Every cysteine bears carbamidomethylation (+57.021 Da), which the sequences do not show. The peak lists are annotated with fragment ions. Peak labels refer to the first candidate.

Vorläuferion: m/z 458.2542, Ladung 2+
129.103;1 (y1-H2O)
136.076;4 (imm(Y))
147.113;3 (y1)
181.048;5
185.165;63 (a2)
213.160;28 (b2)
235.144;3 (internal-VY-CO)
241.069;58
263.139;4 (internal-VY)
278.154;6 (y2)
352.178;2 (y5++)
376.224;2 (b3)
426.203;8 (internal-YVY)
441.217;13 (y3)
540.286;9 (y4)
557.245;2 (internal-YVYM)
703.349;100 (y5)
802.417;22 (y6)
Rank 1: IVYVYMK
Estimated probability: 99%
Error: +0.3 ppm; Bond coverage: 6 of 6

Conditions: Organism: Homo sapiens. Enzyme: trypsin. Ion dissociation was performed by HCD.